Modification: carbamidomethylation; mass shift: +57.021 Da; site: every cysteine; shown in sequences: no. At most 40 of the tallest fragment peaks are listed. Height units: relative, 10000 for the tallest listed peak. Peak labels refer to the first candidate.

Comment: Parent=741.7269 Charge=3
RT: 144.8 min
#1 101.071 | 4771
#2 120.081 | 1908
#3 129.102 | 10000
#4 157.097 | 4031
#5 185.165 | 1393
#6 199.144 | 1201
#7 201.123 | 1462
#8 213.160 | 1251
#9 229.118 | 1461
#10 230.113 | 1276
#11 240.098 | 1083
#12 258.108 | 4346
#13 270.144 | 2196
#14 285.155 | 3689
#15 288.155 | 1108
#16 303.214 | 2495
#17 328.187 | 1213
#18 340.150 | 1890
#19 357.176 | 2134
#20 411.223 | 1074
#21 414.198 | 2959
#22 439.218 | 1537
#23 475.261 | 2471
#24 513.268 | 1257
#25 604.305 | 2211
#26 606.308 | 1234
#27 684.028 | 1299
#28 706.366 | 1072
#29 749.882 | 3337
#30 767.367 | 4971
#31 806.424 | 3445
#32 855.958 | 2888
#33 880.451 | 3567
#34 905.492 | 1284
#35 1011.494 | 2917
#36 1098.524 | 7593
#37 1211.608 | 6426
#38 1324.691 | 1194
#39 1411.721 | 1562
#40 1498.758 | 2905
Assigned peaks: y2 +RK (303.214), y4 +GD (475.261), y5 +E (604.305), y6 +Y (767.367), y7 +L (880.451), y8 +M (1011.494), y9 +S (1098.524), y10 +L (1211.608), y10^2+ (606.308), y11 +I (1324.691), y12 +S (1411.721), y12^2+ (706.366), y13 +S (1498.758), y13^2+ (749.882), y14^2+ +L (806.424), y15^2+ +V (855.958), y16^2+ +V (905.492), b2 +GV (157.097), b3 +Q (285.155), b4 +E (414.198), b5 +V (513.268), a2 (129.102), int(VL-CO) (185.165), int(VV) (199.144), int(LS) (201.123), int(VL) (213.160), int(EV) (229.118), int(QE-CO) (230.113), int(QE-H2O) (240.098), int(QE) (258.108), int(LSS-H2O) (270.144), int(LSS) (288.155), int(EVV) (328.187), int(VQE) (357.176), Imm-Q (101.071)
Call: GVQEVVLSSILSMLYEGDRK
How sure: 99%
Not ruled out: n/a
Modified residues: none | Matched intensity: 93% | Cleavages seen: 16 of 19 | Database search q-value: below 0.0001 | Protein match: Gasdermin-C2 (Gsdmc2, Q2KHK6) | Position in protein: 293-312 | Organism: Mus musculus | Precursor neutral mass: 2222.159 Da | Stretches of unproven order: G1-V2, G17-D18, R19-K20

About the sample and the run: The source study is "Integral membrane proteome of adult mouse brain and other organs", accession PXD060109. The sample was prepared from Mus musculus. Sample conditions: genotype: wild type; material: bladder; extract: integral membrane fraction (carbonate-extracted); time: adult. Digestion: trypsin.